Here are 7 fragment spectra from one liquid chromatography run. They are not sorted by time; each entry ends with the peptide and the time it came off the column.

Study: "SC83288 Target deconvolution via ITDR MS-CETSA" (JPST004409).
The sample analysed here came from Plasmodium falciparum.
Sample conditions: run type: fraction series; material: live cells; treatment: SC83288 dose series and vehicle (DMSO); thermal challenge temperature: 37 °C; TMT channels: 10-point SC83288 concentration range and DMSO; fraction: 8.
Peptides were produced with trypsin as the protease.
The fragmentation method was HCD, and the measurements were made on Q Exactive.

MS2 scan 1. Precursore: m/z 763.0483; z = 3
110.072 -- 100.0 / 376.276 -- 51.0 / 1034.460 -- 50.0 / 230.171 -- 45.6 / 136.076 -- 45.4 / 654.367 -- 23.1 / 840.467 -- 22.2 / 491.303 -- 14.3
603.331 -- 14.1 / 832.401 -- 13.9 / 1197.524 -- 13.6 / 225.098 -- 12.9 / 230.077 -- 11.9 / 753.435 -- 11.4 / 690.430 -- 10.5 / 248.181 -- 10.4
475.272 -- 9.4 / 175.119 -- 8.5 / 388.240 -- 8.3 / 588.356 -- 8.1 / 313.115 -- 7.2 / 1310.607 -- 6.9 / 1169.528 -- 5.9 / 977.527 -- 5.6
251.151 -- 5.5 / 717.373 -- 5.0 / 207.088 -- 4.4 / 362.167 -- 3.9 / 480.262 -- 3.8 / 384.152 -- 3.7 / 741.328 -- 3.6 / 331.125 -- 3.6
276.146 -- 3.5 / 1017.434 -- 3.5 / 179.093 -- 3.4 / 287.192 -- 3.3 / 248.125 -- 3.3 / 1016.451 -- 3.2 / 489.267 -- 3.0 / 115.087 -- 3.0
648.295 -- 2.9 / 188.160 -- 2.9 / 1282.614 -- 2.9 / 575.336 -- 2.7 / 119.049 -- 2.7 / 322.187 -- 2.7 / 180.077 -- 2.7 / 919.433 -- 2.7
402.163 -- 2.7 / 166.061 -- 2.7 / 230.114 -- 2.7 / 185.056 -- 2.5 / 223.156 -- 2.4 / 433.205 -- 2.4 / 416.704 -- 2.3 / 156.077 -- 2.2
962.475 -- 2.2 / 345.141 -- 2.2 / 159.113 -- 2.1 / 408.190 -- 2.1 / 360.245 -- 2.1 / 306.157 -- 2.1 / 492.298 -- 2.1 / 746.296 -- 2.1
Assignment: (tmt)-GTSQNDSDYLHSVYDK(tmt)
Certainty: near certain, 99%
Peak assignments: y1 376.276, y2 491.303, y3 654.367, y4 753.435, y5 840.467, y6 977.527, y6^2+ 489.267, b1 287.192, b2 388.240, b3 475.272, b4 603.331, b5 717.373, b6 832.401, b7 919.433, b8 1034.460, b9 1197.524, b10 1310.607, y6-18^2+ 480.262, b8-18 1016.451, b8-17 1017.434, a2 360.245, a4 575.336, a9 1169.528, a10 1282.614, internal-HS-18 207.088, internal-LH-28 223.156, internal-HS 225.098, internal-ND 230.077, internal-LH 251.151, immonium H 110.072, immonium Y 136.076, intact tag 230.171
Recorded at 39.0 min

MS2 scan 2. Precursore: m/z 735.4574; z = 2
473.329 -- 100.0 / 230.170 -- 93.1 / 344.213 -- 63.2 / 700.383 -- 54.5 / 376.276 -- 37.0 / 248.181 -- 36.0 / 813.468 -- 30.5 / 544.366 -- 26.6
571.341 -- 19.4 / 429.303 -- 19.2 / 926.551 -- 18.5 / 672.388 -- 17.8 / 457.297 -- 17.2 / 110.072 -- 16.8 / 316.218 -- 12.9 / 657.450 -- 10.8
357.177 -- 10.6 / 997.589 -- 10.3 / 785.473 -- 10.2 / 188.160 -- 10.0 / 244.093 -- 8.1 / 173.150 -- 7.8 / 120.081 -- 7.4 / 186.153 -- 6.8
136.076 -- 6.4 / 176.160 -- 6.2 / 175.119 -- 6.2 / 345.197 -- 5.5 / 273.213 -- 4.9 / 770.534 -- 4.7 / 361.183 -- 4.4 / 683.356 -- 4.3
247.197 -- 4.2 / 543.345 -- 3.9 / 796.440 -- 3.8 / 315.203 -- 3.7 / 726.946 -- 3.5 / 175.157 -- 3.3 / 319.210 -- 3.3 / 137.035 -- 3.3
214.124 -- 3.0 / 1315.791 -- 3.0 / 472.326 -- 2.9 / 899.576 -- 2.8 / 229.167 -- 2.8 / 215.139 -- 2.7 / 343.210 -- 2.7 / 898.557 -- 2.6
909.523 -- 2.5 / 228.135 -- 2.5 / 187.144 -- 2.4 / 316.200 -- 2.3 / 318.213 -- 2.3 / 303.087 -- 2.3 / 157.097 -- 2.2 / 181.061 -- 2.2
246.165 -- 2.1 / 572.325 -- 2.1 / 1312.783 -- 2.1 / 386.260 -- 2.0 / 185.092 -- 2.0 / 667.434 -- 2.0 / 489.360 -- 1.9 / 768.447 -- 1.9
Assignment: (tmt)-NINEIIAPK(tmt)
Certainty: near certain, 99%
Peak assignments: y1 376.276, y2 473.329, y3 544.366, y4 657.450, y5 770.534, y6 899.576, b1 344.213, b2 457.297, b3 571.341, b4 700.383, b5 813.468, b6 926.551, b7 997.589, b4-17 683.356, b5-17 796.440, b6-17 909.523, a1 316.218, a2 429.303, a3 543.345, a4 672.388, a5 785.473, a6 898.557, precursor-17^2+ 726.946, internal-IN 228.135, internal-NE 244.093, internal-INE 357.177, intact tag 230.170
Recorded at 44.8 min

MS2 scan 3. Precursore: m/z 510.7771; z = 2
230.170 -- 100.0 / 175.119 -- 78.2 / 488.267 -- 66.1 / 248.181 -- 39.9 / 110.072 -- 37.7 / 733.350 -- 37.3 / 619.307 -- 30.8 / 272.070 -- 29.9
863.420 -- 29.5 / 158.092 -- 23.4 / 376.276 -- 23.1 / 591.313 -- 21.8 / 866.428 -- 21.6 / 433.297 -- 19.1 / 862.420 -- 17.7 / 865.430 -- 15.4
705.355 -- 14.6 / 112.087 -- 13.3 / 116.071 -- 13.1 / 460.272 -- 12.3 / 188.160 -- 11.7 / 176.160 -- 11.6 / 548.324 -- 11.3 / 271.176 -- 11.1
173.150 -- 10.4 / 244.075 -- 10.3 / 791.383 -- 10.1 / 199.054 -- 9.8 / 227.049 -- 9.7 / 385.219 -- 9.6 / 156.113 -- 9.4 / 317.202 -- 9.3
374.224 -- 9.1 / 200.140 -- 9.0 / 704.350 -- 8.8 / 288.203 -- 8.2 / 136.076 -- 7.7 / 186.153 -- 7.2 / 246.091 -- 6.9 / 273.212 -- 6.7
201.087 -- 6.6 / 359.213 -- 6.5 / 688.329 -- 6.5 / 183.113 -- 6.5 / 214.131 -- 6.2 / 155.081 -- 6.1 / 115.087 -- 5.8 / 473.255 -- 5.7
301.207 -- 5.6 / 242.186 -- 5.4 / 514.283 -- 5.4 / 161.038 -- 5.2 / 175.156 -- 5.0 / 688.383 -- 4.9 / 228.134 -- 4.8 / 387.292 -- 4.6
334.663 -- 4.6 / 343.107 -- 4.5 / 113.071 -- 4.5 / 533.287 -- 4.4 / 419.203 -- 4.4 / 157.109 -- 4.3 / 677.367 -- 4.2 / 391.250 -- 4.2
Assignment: (tmt)-SGNMNLR
Certainty: near certain, 98%
Peak assignments: y1 175.119, y2 288.203, y4 533.287, y6 704.350, b1 317.202, b2 374.224, b3 488.267, b4 619.307, b5 733.350, y1-18 157.109, y1-17 158.092, y2-17 271.176, y3-17 385.219, a3 460.272, a4 591.313, a5 705.355, immonium R-17 112.087, intact tag 230.170
Recorded at 25.8 min

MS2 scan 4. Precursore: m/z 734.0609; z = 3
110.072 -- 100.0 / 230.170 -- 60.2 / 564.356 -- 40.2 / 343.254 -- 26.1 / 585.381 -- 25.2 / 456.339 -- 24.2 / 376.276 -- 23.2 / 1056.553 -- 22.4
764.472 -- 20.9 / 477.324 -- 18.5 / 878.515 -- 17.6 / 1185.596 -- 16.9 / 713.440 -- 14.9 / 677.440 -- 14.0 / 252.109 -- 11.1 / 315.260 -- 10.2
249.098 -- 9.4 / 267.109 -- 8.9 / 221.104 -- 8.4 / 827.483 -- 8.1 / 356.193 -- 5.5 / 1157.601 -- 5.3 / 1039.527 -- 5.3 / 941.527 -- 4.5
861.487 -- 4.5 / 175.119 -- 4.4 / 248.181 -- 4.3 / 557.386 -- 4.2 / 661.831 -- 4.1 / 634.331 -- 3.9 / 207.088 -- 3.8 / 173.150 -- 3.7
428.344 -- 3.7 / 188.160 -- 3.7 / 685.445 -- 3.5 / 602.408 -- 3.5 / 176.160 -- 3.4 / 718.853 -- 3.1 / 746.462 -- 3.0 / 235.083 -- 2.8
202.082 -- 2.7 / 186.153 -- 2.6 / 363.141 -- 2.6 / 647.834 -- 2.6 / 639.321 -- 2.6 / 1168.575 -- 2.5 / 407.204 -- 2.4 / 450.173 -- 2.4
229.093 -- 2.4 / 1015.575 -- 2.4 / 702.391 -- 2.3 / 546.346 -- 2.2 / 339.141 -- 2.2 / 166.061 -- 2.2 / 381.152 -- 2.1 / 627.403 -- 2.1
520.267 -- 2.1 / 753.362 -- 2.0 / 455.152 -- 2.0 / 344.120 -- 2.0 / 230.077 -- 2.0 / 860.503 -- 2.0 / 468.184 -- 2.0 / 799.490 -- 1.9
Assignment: (tmt)-LLEQNNDEHNSLSTK(tmt)
Certainty: near certain, 99%
Peak assignments: y1 376.276, y2 477.324, y3 564.356, y4 677.440, y5 764.472, y6 878.515, y7 1015.575, b1 343.254, b2 456.339, b3 585.381, b4 713.440, b5 827.483, b6 941.527, b7 1056.553, b8 1185.596, b9^2+ 661.831, b10^2+ 718.853, y3-18 546.346, y5-18 746.462, y6-18 860.503, y6-17 861.487, b7-17 1039.527, b8-17 1168.575, b11-18^2+ 753.362, a1 315.260, a2 428.344, a3 557.386, a4 685.445, a5 799.490, a8 1157.601, internal-NS 202.082, internal-NN 229.093, internal-ND 230.077, internal-EH-18 249.098, internal-HN 252.109, internal-EH 267.109, internal-HNS 339.141, internal-NND 344.120, internal-EHN-18 363.141, internal-EHN 381.152, internal-EHNS 468.184, immonium H 110.072, intact tag 230.170
Recorded at 36.0 min

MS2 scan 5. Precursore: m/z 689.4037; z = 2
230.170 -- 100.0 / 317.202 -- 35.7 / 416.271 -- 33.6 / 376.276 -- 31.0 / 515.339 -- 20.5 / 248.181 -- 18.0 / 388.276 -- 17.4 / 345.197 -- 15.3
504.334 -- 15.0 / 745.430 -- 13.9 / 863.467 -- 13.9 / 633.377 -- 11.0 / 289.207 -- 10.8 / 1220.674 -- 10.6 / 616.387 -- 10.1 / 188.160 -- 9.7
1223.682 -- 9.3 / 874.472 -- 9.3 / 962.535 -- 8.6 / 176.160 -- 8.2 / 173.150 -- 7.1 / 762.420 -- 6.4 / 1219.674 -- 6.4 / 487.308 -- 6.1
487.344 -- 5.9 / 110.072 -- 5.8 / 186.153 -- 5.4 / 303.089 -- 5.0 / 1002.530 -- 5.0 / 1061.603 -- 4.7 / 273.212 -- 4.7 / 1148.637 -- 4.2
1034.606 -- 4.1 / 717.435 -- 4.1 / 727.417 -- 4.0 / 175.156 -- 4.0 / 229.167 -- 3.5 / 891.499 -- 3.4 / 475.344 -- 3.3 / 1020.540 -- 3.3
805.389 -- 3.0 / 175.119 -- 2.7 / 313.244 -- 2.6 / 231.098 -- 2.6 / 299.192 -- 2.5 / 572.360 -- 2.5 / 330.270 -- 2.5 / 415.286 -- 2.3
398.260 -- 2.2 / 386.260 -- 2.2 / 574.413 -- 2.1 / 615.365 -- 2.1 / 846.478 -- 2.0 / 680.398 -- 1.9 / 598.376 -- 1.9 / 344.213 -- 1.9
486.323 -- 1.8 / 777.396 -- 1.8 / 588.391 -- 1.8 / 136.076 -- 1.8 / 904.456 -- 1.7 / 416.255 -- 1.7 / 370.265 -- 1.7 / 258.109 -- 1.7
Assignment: (tmt)-SVVTEEQK(tmt)
Certainty: near certain, 99%
Peak assignments: y1 376.276, y2 504.334, y3 633.377, y4 762.420, y5 863.467, y6 962.535, y7 1061.603, b1 317.202, b2 416.271, b3 515.339, b4 616.387, b5 745.430, b6 874.472, b7 1002.530, y2-18 486.323, y2-17 487.308, y3-18 615.365, b2-18 398.260, b4-18 598.376, b5-18 727.417, a1 289.207, a2 388.276, a3 487.344, a4 588.391, a5 717.435, a6 846.478, precursor-18^2+ 680.398, internal-TE 231.098, internal-EQ 258.109, intact tag 230.170
Recorded at 30.9 min

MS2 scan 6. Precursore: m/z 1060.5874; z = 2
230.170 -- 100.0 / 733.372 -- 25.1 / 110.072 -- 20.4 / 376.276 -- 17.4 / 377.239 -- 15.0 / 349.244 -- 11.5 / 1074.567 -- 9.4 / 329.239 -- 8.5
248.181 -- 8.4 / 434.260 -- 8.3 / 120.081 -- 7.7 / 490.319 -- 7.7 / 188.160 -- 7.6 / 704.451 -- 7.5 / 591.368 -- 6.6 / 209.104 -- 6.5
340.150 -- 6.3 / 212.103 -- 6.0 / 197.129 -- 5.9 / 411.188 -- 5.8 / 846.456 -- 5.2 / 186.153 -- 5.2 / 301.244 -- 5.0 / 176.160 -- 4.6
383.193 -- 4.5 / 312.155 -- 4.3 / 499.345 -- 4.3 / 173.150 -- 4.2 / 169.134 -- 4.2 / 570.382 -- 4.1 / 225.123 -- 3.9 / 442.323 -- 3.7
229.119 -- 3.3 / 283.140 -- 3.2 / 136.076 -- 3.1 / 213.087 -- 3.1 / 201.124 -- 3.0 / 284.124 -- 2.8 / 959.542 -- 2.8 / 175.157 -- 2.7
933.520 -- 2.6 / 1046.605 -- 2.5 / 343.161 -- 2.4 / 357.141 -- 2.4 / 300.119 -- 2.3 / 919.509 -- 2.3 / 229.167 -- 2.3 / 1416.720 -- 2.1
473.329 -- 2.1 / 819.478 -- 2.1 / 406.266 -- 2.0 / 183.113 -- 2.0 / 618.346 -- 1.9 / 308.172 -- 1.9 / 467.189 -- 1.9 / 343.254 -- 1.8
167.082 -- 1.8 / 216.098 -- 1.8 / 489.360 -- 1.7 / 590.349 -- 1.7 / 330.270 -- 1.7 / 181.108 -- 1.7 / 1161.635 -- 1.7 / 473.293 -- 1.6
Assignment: (tmt)-FGPSDLIDINDLTNK(tmt)
Certainty: near certain, 99%
Peak assignments: y1 376.276, y2 490.319, y3 591.368, y4 704.451, y5 819.478, y6 933.520, y7 1046.605, y8 1161.635, b1 377.239, b2 434.260, b4 618.346, b5 733.372, b6 846.456, b7 959.542, b8 1074.567, b11 1416.720, y2-17 473.293, a1 349.244, a2 406.266, a4 590.349, internal-PSD 300.119, internal-DIN 343.161, internal-GPSD 357.141, immonium F 120.081, intact tag 230.170
Recorded at 63.2 min

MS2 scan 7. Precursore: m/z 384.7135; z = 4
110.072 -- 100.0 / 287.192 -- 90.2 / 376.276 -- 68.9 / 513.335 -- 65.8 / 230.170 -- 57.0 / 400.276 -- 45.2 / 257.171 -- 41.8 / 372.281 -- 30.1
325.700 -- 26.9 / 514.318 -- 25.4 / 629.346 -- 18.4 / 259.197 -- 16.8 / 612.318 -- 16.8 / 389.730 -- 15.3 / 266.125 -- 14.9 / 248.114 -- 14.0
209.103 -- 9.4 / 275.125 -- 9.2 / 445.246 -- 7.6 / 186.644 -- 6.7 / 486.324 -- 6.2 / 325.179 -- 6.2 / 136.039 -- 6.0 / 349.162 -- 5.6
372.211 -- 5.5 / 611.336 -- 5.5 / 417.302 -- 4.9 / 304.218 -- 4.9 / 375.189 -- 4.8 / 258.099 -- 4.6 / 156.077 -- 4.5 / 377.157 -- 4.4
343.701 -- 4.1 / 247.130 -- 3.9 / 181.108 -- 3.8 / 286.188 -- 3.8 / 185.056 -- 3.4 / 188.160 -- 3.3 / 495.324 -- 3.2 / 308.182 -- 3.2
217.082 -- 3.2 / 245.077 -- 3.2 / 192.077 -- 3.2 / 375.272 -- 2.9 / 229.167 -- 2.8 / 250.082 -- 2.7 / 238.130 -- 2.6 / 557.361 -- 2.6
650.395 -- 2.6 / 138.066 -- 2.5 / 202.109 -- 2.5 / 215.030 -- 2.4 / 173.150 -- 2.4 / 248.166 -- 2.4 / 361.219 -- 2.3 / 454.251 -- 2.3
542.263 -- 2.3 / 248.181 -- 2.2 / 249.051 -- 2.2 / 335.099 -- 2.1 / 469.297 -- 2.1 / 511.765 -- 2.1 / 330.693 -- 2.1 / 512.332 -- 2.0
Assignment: (tmt)-GLNDEGAHHK(tmt)
Certainty: near certain, 99%
Peak assignments: y1 376.276, y2 513.335, y2^2+ 257.171, y3 650.395, y3^2+ 325.700, y4^2+ 361.219, y5^2+ 389.730, y6^2+ 454.251, y7^2+ 511.765, b1 287.192, b2 400.276, b3 514.318, b4 629.346, y2-18 495.324, y6-18^2+ 445.246, b4-18 611.336, b4-17 612.318, a1 259.197, a2 372.281, a3 486.324, internal-AH-28 181.108, internal-AH 209.103, internal-DE-28 217.082, internal-DE 245.077, internal-HH-28 247.130, internal-GAH 266.125, internal-HH 275.125, immonium H 110.072, intact tag 230.170
Recorded at 20.1 min